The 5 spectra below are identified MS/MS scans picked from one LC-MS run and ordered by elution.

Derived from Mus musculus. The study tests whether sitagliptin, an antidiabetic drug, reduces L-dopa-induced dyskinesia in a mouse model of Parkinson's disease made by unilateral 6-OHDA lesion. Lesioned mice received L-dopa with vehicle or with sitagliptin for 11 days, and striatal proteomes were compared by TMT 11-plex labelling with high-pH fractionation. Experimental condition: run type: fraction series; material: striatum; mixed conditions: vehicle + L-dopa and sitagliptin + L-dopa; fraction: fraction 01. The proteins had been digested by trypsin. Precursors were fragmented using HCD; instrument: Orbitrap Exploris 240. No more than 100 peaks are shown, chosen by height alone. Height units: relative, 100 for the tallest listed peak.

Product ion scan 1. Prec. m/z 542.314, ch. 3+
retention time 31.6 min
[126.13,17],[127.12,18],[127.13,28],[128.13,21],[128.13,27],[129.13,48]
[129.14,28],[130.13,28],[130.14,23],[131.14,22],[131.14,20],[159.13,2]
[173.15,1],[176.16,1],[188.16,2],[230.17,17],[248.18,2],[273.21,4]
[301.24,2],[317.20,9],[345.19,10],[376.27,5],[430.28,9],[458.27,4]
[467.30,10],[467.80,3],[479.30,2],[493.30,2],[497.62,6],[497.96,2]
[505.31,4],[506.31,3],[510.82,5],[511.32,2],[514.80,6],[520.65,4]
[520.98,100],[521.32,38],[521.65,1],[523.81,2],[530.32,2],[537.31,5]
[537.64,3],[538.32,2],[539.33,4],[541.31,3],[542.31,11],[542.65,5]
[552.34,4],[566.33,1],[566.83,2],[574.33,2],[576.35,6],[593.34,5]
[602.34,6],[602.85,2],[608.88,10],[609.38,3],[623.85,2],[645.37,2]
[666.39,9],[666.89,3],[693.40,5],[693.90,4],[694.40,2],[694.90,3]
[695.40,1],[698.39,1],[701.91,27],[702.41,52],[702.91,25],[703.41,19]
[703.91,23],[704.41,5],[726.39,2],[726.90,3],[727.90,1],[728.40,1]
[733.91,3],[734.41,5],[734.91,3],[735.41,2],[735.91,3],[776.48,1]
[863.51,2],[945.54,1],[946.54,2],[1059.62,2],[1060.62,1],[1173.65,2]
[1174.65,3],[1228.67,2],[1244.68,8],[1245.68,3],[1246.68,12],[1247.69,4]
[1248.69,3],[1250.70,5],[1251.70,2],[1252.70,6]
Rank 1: [+229.1629]-DLM[+15.9949]SK[+229.1629]AEK[+229.1629] (prob. 0.90)
Modified residues: a TMT 6/10/11-plex tag on the N-terminus, oxidation on M3, a TMT 6/10/11-plex tag on K5 and a TMT 6/10/11-plex tag on K8; Molecular formula: C62[13C]12H128N13[15N]3O21S; Taxon: Mus musculus
Ion assignments:
520.98	parent-64(3+)
129.13	reporter ion
521.32	parent-64(3+) 13C
127.13	reporter ion
129.14	reporter ion
130.13	reporter ion
128.13	reporter ion
130.14	reporter ion
131.14	reporter ion
128.13	reporter ion
131.14	reporter ion
127.12	reporter ion
126.13	reporter ion
230.17	cleaved tag
542.31	parent(3+)
345.19	b1
467.30	y4(2+)
317.20	a1
430.28	a2
576.35	y3
510.82	y5(2+)
542.65	parent(3+) 13C
376.27	y1
458.27	b2
505.31	y2
467.80	y4(2+) 13C
541.31	b3-64
511.32	y5(2+) 13C
521.65	parent-64(3+) 13C2

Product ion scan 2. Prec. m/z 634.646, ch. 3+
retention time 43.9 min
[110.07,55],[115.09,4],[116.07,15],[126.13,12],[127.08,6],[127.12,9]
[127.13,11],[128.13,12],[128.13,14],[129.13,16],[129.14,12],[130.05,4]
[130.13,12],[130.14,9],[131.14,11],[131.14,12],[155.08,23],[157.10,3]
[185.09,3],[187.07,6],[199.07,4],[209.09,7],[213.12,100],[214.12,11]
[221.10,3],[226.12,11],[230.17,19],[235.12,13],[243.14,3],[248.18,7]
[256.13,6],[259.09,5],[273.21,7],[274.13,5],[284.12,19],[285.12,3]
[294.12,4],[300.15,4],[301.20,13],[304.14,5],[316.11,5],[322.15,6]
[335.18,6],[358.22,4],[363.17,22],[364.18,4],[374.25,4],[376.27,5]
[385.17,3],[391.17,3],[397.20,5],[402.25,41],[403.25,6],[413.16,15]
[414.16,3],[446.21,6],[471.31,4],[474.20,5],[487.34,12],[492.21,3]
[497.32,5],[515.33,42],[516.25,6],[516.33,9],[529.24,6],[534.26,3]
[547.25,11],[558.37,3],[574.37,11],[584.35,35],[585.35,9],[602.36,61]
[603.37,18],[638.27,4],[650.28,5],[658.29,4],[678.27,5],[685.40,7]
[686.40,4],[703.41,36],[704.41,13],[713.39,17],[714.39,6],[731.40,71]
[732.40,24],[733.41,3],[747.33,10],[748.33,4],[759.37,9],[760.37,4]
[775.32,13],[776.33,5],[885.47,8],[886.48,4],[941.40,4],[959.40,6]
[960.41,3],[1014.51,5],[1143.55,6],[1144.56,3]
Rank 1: [+229.1629]-ATLSEPGEEPQHPSPP (prob. 0.99)
Modified residues: a TMT 6/10/11-plex tag on the N-terminus; Molecular formula: C80[13C]4H129N20[15N]O29; Taxon: Mus musculus
Ion assignments:
213.12	y2
731.40	b5
602.36	b4
110.07	immonium H
515.33	b3
402.25	b2
703.41	a5
584.35	b4-18
732.40	b5 13C
155.08	internal PG
363.17	internal PQH
284.12	internal EPG
230.17	cleaved tag
603.37	b4 13C
713.39	b5-18
129.13	reporter ion
116.07	y1
413.16	internal EPGE
128.13	reporter ion
704.41	a5 13C
235.12	internal HP
301.20	b1
130.13	reporter ion
128.13	reporter ion
487.34	a3
126.13	reporter ion
129.14	reporter ion
131.14	reporter ion
131.14	reporter ion
574.37	a4
226.12	internal PQ
547.25	internal PQHPS
214.12	y2 13C
127.13	reporter ion
759.37	y7
516.33	b3 13C
130.14	reporter ion
585.35	b4-18 13C
127.12	reporter ion
885.47	b7
273.21	a1
187.07	internal GE
322.15	internal HPS
403.25	b2 13C
714.39	b5-18 13C
1143.55	b9
516.25	y5-18
127.08	internal PG-28
1014.51	b8
316.11	internal GEE
304.14	internal HPS-18
397.20	y4
497.32	b3-18
259.09	internal EE
638.27	internal PGEEPQ
374.25	a2
300.15	y3
760.37	y7 13C
364.18	internal PQH 13C
886.48	b7 13C
492.21	internal EPQH
534.26	y5
414.16	internal EPGE 13C
733.41	b5 13C2
285.12	internal EPG 13C
185.09	internal PS
1144.56	b9 13C
157.10	internal PS-28

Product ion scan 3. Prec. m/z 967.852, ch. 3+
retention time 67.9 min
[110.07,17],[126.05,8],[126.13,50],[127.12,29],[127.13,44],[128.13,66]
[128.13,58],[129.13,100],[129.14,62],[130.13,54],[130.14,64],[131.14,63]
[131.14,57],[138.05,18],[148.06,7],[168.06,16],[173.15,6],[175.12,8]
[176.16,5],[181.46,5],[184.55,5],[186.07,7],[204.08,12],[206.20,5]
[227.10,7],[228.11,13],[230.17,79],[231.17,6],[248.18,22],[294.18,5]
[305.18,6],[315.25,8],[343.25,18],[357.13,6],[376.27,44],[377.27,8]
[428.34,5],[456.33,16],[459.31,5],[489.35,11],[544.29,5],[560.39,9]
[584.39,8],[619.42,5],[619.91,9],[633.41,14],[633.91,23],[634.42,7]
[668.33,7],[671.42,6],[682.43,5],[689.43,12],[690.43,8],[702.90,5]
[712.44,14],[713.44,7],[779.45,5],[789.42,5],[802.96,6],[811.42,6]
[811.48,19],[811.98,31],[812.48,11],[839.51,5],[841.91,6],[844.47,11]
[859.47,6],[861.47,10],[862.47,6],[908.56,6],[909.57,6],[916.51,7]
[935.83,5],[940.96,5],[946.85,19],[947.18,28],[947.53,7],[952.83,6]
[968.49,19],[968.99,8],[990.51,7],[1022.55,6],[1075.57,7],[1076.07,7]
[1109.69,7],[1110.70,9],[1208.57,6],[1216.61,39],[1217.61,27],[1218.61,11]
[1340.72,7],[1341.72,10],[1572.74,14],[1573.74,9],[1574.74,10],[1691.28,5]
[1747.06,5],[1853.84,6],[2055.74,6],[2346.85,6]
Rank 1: [+229.1629]-LLQQM[+15.9949]LK[+229.1629]PGSDPEEGDEALK[+229.1629] (prob. 0.99)
Modified residues: a TMT 6/10/11-plex tag on the N-terminus, oxidation on M5, a TMT 6/10/11-plex tag on K7 and a TMT 6/10/11-plex tag on K20; Molecular formula: C118[13C]12H216N27[15N]3O41S; Taxon: Mus musculus
Ion assignments:
129.13	reporter ion
230.17	cleaved tag
128.13	reporter ion
130.14	reporter ion
131.14	reporter ion
129.14	reporter ion
128.13	reporter ion
131.14	reporter ion
130.13	reporter ion
126.13	reporter ion
127.13	reporter ion
376.27	y1
1216.61	y9
127.12	reporter ion
1217.61	y9 13C
343.25	b1
456.33	b2
1572.74	y13
712.44	b4
689.43	y4
489.35	y2
1218.61	y9 13C2
1574.74	y13 13C2
861.47	y6
560.39	y3
1573.74	y13 13C
584.39	b3
377.27	y1 13C
690.43	y4 13C
315.25	a1
713.44	b4 13C
990.51	y7
908.56	b6-64
231.17	cleaved tag 13C
909.57	b6-64 13C
357.13	internal PGSD
671.42	y4-18
862.47	y6 13C
859.47	b5
428.34	a2

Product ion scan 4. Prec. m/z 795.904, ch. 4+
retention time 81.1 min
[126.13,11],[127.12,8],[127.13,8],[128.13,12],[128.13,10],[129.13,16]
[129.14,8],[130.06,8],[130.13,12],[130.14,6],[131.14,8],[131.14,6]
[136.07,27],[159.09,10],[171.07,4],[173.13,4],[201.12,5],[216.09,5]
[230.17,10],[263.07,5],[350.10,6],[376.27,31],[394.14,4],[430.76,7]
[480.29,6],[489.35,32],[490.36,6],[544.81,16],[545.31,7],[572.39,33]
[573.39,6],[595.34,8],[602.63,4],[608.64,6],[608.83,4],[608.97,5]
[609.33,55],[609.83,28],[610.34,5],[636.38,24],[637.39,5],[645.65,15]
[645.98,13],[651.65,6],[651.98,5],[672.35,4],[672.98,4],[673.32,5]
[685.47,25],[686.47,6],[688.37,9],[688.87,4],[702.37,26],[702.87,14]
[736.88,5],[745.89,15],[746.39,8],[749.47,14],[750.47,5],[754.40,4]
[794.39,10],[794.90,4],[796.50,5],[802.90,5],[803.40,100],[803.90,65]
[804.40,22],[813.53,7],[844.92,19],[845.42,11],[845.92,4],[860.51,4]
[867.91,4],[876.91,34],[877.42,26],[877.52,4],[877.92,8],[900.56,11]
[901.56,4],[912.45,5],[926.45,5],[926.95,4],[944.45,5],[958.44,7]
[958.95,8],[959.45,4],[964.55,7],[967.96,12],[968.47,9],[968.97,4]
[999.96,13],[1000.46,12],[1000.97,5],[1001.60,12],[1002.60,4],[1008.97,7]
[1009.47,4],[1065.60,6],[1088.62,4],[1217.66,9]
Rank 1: [+229.1629]-GK[+229.1629]SEVEEWSDM[+15.9949]YTVTSQLM[+15.9949]LK[+229.1629] (prob. 0.99)
Modified residues: a TMT 6/10/11-plex tag on the N-terminus, a TMT 6/10/11-plex tag on K2, oxidation on M11, oxidation on M19 and a TMT 6/10/11-plex tag on K21; Molecular formula: C131[13C]12H229N28[15N]3O45S2; Taxon: Mus musculus
Ion assignments:
803.40	b10(2+)
803.90	b10(2+) 13C
609.33	b7(2+)
876.91	b11(2+)
572.39	y3-64
489.35	y2
376.27	y1
609.83	b7(2+) 13C
136.07	immonium Y
702.37	b8(2+)
877.42	b11(2+) 13C
685.47	y4-64
636.38	y3
804.40	b10(2+) 13C2
544.81	b6(2+)
129.13	reporter ion
745.89	b9(2+)
749.47	y4
702.87	b8(2+) 13C
999.96	b13-18(2+)
1001.60	y7-64
1000.46	b13-18(2+) 13C
130.13	reporter ion
128.13	reporter ion
900.56	y6-64
126.13	reporter ion
230.17	cleaved tag
128.13	reporter ion
159.09	immonium W
1217.66	b7
129.14	reporter ion
131.14	reporter ion
127.12	reporter ion
127.13	reporter ion
746.39	b9(2+) 13C
958.95	b12(2+) 13C
877.92	b11(2+) 13C2
545.31	b6(2+) 13C
964.55	y6
958.44	b12(2+)
1008.97	b13(2+)
813.53	y5-64
430.76	b4(2+)
131.14	reporter ion
490.36	y2 13C
480.29	b5(2+)
130.14	reporter ion
686.47	y4-64 13C
573.39	y3-64 13C
350.10	internal SDM[+15.9949]
1065.60	y7
201.12	internal TV
750.47	y4 13C
610.34	b7(2+) 13C2
216.09	internal SQ
736.88	b9-18(2+)
1000.97	b13-18(2+) 13C2
637.39	y3 13C
263.07	internal DM[+15.9949]
901.56	y6-64 13C
1002.60	y7-64 13C
1009.47	b13(2+) 13C
860.51	b4
173.13	internal TV-28
877.52	y5
959.45	b12(2+) 13C2
1088.62	b6
867.91	b11-18(2+)

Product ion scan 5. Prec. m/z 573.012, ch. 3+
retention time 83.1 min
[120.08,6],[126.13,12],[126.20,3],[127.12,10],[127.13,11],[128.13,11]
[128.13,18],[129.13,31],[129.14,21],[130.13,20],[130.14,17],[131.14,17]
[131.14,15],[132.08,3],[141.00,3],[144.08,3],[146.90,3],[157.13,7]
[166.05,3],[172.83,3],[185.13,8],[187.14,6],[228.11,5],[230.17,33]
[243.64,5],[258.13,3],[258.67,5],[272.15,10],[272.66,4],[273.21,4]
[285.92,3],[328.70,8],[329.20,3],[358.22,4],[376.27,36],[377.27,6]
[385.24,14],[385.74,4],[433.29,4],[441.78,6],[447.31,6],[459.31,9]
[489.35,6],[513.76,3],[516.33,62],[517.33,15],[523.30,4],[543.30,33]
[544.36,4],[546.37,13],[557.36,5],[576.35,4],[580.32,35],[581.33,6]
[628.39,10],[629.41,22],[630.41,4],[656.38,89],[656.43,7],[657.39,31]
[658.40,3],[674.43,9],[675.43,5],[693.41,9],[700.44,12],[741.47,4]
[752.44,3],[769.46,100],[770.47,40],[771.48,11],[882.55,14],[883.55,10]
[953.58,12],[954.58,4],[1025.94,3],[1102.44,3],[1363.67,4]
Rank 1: [+229.1629]-QQGLLIAALGM[+15.9949]K[+229.1629] (prob. 0.99)
Modified residues: a TMT 6/10/11-plex tag on the N-terminus, oxidation on M11 and a TMT 6/10/11-plex tag on K12; Molecular formula: C71[13C]8H139N17[15N]2O20S; Taxon: Mus musculus
Ion assignments:
769.46	b5
656.38	b4
516.33	y3-64
770.47	b5 13C
376.27	y1
580.32	y3
230.17	cleaved tag
543.30	b3
129.13	reporter ion
657.39	b4 13C
629.41	y4-64
129.14	reporter ion
130.13	reporter ion
128.13	reporter ion
131.14	reporter ion
130.14	reporter ion
517.33	y3-64 13C
131.14	reporter ion
882.55	b6
953.58	b7
126.13	reporter ion
700.44	y5-64
127.13	reporter ion
771.48	y6-64
128.13	reporter ion
883.55	b6 13C
628.39	a4
127.12	reporter ion
459.31	y2-64
693.41	y4
185.13	internal IA
157.13	internal IA-28
581.33	y3 13C
377.27	y1 13C
954.58	b7 13C
523.30	y2
741.47	a5
358.22	b1
630.41	y4-64 13C
752.44	b5-17